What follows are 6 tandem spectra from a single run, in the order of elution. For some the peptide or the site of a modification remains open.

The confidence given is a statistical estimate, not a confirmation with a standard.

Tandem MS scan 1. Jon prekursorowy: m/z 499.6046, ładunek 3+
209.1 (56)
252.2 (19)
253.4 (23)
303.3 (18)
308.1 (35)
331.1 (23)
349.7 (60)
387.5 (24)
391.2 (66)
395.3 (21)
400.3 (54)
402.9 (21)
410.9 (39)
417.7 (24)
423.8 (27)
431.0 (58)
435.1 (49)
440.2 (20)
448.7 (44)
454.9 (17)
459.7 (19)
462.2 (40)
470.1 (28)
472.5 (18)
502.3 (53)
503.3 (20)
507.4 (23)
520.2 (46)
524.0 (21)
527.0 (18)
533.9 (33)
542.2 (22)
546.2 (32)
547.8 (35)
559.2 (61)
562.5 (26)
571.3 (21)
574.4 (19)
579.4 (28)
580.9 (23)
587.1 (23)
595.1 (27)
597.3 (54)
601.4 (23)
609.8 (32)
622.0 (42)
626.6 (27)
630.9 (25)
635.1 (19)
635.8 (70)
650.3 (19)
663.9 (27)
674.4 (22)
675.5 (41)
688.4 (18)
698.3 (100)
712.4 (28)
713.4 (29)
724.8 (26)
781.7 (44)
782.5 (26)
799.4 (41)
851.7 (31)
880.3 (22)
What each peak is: 698.3 -> b6; 349.7 -> b6++; 209.1 -> b2; 400.3 -> y7++; 502.3 -> y4; 448.7 -> b8++; 799.4 -> y7; 308.1 -> b3; 533.9 -> b10++; 713.4 -> y12++; 601.4 -> y5; 542.2 -> b5; 395.3 -> b4; 503.3 -> y4 13C
Call: AHVSFK(+27.99)PTVAQQR, 0.80 or AHVS(+27.99)FKPTVAQQR, 0.05
The fragments leave the site open.
Organism: Homo sapiens

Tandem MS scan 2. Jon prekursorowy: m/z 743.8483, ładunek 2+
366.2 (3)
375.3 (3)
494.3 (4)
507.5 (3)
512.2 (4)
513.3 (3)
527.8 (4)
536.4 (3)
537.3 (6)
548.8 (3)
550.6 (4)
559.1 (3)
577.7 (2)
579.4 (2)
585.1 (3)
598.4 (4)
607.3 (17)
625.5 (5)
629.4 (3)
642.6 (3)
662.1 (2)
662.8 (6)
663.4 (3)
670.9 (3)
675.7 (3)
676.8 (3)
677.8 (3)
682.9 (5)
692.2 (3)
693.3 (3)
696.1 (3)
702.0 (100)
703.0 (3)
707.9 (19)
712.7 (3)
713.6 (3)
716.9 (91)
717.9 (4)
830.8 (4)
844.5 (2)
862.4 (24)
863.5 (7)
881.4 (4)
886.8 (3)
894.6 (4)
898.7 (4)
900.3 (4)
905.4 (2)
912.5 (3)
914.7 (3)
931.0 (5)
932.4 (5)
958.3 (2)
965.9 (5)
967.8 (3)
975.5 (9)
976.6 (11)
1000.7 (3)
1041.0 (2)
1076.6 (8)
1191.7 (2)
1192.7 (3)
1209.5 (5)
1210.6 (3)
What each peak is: 862.4 -> y8; 607.3 -> b6-H2O; 975.5 -> y9; 863.5 -> y8 13C; 537.3 -> y5; 1209.5 -> b12; 932.4 -> b9-H2O; 494.3 -> b5-H2O; 512.2 -> b5; 1210.6 -> b12 13C
Call: (+27.99)-SGTHTLPVESGDMK, 0.75 or S(+27.99)GTHTLPVESGDMK, 0.05
The fragments leave the site open.

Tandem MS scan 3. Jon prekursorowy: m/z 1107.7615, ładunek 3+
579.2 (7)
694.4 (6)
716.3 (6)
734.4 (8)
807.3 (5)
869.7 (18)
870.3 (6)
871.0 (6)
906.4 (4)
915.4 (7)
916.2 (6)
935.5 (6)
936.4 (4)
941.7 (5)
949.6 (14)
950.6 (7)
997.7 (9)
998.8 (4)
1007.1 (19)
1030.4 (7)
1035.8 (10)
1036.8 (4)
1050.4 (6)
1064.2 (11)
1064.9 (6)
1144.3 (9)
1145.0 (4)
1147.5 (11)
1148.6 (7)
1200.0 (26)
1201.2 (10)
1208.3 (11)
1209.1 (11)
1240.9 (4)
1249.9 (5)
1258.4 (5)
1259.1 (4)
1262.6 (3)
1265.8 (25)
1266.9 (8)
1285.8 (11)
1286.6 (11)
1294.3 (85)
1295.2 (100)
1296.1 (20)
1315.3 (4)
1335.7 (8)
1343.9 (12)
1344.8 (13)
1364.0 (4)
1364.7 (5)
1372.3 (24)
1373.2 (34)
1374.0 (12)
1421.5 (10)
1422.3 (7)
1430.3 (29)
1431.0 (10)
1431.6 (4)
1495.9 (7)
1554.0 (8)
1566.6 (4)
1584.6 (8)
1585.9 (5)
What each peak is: 1294.3 -> y22++; 1430.3 -> y25++; 1265.8 -> y21++; 1372.3 -> b24++ or y24++; 1007.1 -> y17++; 869.7 -> y15++; 1343.9 -> y23++; 1208.3 -> y20++; 1147.5 -> y10; 1035.8 -> y27+++; 1144.3 -> y19++; 997.7 -> y26+++; 734.4 -> b7; 579.2 -> y5; 1148.6 -> y10 13C; 1030.4 -> b18++; 716.3 -> b7-H2O; 694.4 -> y6; 935.5 -> y8; 1050.4 -> y9; 807.3 -> y7; 936.4 -> y8 13C; 906.4 -> b9; 1262.6 -> y11
Call: DTDMDGVGDQC(+57.02)DNC(+57.02)PLEHN(+0.98)PDQLDSDSDR, 0.50 or DTDMDGVGDQC(+57.02)DN(+0.98)C(+57.02)PLEHNPDQLDSDSDR, 0.30
The fragments leave the site open.

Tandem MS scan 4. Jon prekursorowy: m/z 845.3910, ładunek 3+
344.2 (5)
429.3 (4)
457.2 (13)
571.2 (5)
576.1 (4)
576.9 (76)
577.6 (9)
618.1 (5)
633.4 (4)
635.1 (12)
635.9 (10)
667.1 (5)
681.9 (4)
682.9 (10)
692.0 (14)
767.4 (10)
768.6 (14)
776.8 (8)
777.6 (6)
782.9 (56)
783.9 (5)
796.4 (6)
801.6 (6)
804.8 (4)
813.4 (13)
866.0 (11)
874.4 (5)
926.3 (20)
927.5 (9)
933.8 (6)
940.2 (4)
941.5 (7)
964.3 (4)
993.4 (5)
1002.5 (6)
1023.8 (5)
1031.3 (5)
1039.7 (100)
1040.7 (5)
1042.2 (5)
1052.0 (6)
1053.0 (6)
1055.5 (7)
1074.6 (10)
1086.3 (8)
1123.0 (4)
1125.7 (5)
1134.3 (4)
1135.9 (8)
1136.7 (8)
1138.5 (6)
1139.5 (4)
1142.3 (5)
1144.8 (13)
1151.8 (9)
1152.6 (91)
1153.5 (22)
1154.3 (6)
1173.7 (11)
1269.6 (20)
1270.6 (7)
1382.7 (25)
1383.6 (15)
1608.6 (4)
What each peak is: 1039.7 -> y19++; 1152.6 -> y10; 576.9 -> y10++; 1382.7 -> b13; 1153.5 -> y10 13C; 1269.6 -> b12; 1383.6 -> b13 13C; 692.0 -> b13++; 768.6 -> y6; 457.2 -> b4; 635.1 -> b12++; 682.9 -> b13-H2O++; 927.5 -> b9; 1151.8 -> y21-H2O++; 1270.6 -> b12 13C; 1055.5 -> y9; 1138.5 -> b11; 344.2 -> b3; 429.3 -> a4; 633.4 -> y11++; 1139.5 -> b11 13C
Call: TLEIPGNSDPNMIPDGDFN(-17.03)SYVR, 0.35

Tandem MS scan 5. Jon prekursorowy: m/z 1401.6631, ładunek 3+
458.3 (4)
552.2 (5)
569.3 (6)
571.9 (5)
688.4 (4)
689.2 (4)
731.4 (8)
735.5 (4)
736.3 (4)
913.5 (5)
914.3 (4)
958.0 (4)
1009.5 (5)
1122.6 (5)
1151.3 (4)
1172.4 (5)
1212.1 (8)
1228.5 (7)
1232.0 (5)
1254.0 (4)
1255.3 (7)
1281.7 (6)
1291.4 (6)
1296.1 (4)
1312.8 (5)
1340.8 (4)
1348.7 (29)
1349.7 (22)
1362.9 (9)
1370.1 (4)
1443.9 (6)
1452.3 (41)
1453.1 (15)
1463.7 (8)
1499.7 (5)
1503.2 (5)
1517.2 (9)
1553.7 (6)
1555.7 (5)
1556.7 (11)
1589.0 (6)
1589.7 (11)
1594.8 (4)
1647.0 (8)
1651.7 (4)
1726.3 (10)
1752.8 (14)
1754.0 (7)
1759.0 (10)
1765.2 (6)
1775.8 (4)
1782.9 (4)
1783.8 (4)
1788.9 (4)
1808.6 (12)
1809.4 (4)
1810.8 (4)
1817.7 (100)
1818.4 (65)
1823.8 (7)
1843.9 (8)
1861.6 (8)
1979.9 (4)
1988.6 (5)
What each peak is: 1817.7 -> y35++; 1452.3 -> y27++; 1348.7 -> y12; 1349.7 -> y12 13C; 1752.8 -> y16; 1589.7 -> y30++; 1726.3 -> y33++; 1212.1 -> y35+++; 1463.7 -> y13; 1647.0 -> y31++; 1823.8 -> y17; 569.3 -> b5; 552.2 -> b5-NH3; 1232.0 -> y23++; 1009.5 -> b10-NH3; 1988.6 -> y38++; 1122.6 -> y10; 688.4 -> y6; 1594.8 -> y14
Call: VQQNVPSGTDTGDPQ(+0.98)SKPLGDWAAGTMDPESSIFIEDAIK, 0.35 or VQQNVPSGTDTGDPQSKPLGDWAAGTMDPESSIFIEDAIK picked at isotope +1, 0.20 or VQQN(+0.98)VPSGTDTGDPQSKPLGDWAAGTMDPESSIFIEDAIK, 0.10

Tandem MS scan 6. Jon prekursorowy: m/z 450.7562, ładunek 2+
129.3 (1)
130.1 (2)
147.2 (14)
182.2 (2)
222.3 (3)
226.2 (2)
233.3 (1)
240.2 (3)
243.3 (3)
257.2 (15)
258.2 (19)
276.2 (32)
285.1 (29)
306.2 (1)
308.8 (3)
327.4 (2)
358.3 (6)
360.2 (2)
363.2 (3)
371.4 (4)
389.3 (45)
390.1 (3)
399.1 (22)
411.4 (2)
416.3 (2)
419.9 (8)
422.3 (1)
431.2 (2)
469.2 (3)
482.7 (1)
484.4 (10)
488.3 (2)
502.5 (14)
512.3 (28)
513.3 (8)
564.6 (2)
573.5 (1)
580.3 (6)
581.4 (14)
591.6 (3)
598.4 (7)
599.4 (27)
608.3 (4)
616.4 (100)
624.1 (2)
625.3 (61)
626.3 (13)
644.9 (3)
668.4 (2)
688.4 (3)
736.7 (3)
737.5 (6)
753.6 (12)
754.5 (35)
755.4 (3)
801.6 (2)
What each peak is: 625.3 -> b6; 389.3 -> y3; 276.2 -> y2; 512.3 -> b5; 399.1 -> b4; 258.2 -> y2-H2O; 502.5 -> y4; 626.3 -> b6 13C; 753.6 -> b7; 484.4 -> y4-H2O or a5; 513.3 -> b5 13C; 688.4 -> y6; 130.1 -> y1-H2O; 801.6 -> y7
Call: VLDAIIQE, 0.99
Modifications: none | Chemical formula: C40H69N9O14 | Matched intensity: 45% | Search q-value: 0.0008 | Organism: Homo sapiens | Residues whose order the peaks leave open: D3-A4

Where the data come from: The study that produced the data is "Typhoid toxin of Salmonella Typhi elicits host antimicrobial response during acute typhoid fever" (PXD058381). The sample analysed here came from Homo sapiens. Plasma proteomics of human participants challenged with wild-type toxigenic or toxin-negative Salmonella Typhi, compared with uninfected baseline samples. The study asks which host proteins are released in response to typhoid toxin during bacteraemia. Peptides were produced with trypsin as the protease. Fragmentation: CID; instrument: LTQ Orbitrap Elite. Low-resolution MS/MS; allow 0.5 m/z on fragment masses.